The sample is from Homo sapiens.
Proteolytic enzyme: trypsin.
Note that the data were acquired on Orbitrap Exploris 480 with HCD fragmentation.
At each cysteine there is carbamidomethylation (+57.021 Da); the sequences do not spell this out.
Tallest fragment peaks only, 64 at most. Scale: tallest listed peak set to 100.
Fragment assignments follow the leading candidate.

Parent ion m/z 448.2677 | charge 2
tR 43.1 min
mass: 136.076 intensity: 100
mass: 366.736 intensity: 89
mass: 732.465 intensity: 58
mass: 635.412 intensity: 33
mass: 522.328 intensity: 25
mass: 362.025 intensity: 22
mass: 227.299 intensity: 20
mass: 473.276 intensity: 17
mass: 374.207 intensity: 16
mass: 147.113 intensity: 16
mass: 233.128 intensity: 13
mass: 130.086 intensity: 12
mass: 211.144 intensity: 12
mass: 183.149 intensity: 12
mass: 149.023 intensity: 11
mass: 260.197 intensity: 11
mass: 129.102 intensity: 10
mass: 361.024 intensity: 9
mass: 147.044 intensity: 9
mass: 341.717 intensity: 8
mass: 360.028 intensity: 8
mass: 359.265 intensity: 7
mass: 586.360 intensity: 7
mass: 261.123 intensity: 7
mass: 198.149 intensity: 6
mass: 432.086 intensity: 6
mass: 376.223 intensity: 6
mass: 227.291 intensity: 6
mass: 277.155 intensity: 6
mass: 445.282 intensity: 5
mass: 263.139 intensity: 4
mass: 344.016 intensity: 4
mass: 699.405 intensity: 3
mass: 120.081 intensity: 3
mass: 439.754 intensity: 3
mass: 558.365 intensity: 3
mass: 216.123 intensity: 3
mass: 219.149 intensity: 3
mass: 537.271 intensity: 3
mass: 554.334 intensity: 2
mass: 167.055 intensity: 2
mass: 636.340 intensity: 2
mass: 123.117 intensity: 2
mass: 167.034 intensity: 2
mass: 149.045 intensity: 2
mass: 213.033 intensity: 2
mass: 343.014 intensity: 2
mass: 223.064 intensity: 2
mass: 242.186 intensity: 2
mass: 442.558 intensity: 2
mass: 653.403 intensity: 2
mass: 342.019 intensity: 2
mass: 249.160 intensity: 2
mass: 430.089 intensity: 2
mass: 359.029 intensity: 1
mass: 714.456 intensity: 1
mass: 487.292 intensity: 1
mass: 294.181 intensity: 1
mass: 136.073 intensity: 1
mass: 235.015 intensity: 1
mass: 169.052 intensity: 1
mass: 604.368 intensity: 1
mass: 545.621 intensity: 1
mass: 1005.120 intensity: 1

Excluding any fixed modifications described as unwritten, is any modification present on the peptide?
None to report.

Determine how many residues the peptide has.
The peptide is 7 residues long.

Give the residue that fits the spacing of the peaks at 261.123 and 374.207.
With a residue mass of 113.084, leucine or isoleucine (L/I) matches the gap of 113.084.

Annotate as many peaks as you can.
y1 +K at 147.113, y2 +L at 260.197, y3 +V at 359.265, y4 +Y at 522.328, y5 +L at 635.412, y6 +P at 732.465, y6²⁺ at 366.736, b2 +YP at 261.123, b3 +L at 374.207, b4 +Y at 537.271, b5 +V at 636.340, y1-H2O at 129.102, y1-NH3 at 130.086, y2-H2O at 242.186, a2 at 233.128, precursor-NH3²⁺ at 439.754, PL-CO internal at 183.149, PL internal at 211.144, LY-CO internal at 249.160, YV internal at 263.139, LY internal at 277.155, LYV internal at 376.223, PLYV internal at 473.276, PLYVL internal at 586.360, immonium Y at 136.076

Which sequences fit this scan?
YPLYVLK (0.99)

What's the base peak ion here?
The peak at m/z 136.076 belongs to immonium Y, i.e. the immonium ion of tyrosine.